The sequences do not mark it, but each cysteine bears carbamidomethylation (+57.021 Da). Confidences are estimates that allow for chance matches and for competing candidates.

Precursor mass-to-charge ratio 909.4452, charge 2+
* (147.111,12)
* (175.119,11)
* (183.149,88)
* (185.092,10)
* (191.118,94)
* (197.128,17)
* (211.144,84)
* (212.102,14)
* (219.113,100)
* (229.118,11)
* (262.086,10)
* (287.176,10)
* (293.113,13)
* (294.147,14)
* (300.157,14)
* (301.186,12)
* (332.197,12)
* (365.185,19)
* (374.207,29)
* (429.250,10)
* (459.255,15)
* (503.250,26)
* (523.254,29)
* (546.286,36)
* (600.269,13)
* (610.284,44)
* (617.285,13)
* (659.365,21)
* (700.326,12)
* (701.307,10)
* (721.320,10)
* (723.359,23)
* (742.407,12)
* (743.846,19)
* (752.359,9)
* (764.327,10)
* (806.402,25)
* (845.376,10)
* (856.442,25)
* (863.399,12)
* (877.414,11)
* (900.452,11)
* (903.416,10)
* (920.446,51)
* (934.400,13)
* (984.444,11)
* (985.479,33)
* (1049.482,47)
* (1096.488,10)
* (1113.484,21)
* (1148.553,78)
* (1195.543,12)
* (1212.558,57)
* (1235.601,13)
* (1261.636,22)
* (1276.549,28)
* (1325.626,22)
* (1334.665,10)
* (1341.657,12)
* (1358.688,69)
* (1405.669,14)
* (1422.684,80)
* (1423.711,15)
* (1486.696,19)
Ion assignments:
- y1, 147.111
- y2, 294.147
- y3, 365.185
- y5, 523.254
- y6, 610.284
- y7, 723.359
- y9, 984.444
- y10, 1113.484
- y11, 1276.549
- y13, 1486.696
- y13(2+), 743.846
- b2, 219.113
- b3, 332.197
- b4, 429.250
- y3-CH4SO, 301.186
- y5-CH4SO, 459.255
- y6-CH4SO, 546.286
- y8-CH4SO, 806.402
- y9-CH4SO, 920.446
- y11-CH4SO, 1212.558
- y13-CH4SO, 1422.684
- a2, 191.118
- PLY internal, 374.207
- PLYE internal, 503.250
- PLYENM(+15.99) internal, 764.327
Peptide matches:
1. AFIPLYENM(+15.99)LSGTAM(+15.99)K [0.99]
Elemental formula: C81H128N18O25S2
Monoisotopic mass: 1816.8739 Da
Error: +1.0 ppm
Share of listed intensity explained: 49%
Cleavages seen: 12 of 15
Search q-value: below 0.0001
Protein match: Cytosol aminopeptidase (g.23098, A0A1B6G7K8)
Position in protein: 317-332
Order not shown by the fragments: A1-F2, N8-M9, G12-T13

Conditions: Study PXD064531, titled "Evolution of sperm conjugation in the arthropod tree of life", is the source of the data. Sample conditions: organism: Cuerna striata; material: spermatostyles (pooled from several males); extract: SDS-PAGE gel slice, in-gel tryptic digest; fraction: gel slice 3. Cleaved with trypsin. Spectra were acquired on Orbitrap Fusion Lumos.